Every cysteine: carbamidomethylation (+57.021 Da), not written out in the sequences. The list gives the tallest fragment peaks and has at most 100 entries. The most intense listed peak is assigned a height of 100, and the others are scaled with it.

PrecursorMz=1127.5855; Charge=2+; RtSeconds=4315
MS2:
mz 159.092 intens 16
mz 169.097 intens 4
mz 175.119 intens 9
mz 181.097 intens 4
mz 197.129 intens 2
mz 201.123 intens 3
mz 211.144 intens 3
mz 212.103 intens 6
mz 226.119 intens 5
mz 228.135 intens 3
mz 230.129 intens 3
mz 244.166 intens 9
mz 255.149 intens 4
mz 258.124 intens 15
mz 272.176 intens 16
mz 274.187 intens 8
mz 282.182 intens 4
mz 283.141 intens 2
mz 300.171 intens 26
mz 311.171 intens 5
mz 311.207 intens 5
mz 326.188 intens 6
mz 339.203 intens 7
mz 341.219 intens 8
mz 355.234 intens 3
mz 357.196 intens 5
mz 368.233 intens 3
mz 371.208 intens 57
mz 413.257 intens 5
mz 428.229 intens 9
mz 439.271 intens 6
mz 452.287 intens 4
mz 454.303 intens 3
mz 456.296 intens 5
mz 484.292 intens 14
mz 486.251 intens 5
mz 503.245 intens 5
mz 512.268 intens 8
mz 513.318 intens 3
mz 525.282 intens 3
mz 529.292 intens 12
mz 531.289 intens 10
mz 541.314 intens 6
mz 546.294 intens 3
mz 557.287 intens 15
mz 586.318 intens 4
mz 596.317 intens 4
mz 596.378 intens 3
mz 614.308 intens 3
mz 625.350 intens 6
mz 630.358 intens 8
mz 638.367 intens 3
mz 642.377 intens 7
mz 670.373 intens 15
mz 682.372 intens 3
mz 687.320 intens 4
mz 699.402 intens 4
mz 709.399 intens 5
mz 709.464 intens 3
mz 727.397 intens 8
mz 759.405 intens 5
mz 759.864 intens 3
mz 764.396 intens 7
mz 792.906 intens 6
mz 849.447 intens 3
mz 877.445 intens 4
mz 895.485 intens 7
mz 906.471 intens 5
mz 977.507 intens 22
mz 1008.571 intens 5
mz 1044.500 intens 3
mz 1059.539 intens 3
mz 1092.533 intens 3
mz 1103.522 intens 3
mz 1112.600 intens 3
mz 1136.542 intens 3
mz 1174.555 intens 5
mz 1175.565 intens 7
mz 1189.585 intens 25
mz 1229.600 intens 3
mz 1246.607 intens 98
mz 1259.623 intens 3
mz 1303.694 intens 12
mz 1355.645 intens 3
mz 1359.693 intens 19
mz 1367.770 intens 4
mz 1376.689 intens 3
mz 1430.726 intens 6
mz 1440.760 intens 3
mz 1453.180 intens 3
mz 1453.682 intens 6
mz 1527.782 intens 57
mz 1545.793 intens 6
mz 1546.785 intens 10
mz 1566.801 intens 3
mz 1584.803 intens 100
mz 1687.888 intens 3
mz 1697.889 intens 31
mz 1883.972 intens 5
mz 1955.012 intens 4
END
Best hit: WLAWLGPAIGPDAFEVGAEVR
Match probability: 0.99
Runners-up: n/a
Mods: none | Precursor error: -0.8 ppm | Matched intensity: 73% | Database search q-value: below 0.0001 | Order taken from the database: W1-L2, G17-E19
Peaks accounted for:
159.092  immonium W
169.097  int(PA)
175.119  y1
226.119  int(GPA)
228.135  int(VGA)
230.129  int(AW-CO)
258.124  int(AW)
272.176  a2
274.187  y2
282.182  int(PAI)
300.171  b2
339.203  int(LGPA)
371.208  b3
428.229  int(AWLG)
484.292  int(LAWL)
529.292  a4
531.289  y5
557.287  b4
630.358  y6
642.377  a5
670.373  b5
699.402  a6
727.397  b6
759.405  y7
764.396  y15²⁺
792.906  y16²⁺
849.447  y17²⁺
895.485  b8
906.471  y8
977.507  y9
1008.571  b9
1092.533  y10
1189.585  y11
1246.607  y12
1359.693  y13
1430.726  y14
1527.782  y15
1566.801  y16-H2O
1584.803  y16
1697.889  y17
1883.972  y18
1955.012  y19

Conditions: The biological source of the sample is Cupriavidus necator H16. Experimental condition: strain: H16 (DSM 428); genome: GCA_000009285.2; material: whole cells; setting: chemostat steady state; medium: minimal medium, ammonium limitation (fructose carbon source); dilution rate: 0.25 per hour. The digest was prepared with trypsin. Instrument: Q Exactive HF, HCD.